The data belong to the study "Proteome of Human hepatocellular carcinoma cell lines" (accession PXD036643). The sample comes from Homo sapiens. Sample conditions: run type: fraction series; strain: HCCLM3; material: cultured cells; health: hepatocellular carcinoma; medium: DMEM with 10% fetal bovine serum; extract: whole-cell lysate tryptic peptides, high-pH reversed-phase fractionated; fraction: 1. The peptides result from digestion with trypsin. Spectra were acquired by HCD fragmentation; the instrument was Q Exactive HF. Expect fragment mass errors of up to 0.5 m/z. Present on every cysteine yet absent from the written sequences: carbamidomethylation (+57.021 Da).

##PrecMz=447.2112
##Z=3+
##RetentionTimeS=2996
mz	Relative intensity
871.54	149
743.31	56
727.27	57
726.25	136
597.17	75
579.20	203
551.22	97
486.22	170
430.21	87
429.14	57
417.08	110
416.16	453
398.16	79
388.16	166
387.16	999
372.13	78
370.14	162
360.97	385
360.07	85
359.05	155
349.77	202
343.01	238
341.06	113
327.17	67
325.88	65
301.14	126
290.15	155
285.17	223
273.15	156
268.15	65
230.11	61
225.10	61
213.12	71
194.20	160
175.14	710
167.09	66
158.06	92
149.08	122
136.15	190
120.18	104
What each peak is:
immonium F: 120.18
immonium Y: 136.15
y1-NH3+: 158.06
y1+: 175.14
y3++: 194.20
y2-NH3+: 273.15
y2+: 290.15
y3-NH3+: 370.14
y6-H2O++: 372.13
y3+: 387.16
b3-H2O+: 398.16
b3+: 416.16
b3+ iso1: 417.08
y4+: 486.22
a4+: 551.22
b4+: 579.20
y5-NH3+: 597.17
b5+: 726.25
b5+ iso1: 727.27
y6-H2O+: 743.31
Leading candidate: MFHYFQVPDR (prob. 99%)
Modified residues: none | Formula: C63H86N16O15S | Calculated mass: 1338.6179 Da | Error: -4.6 ppm | Intensity explained: 62% | Backbone bonds with an ion: 7 of 9 | Protein: N-acetyl-D-glucosamine kinase (NAGK, Q9UJ70) | Residues: 188-197 | Protein's organism: Homo sapiens | Observed mass: 1338.612 Da | Order not fixed by the main ion series: M1-H3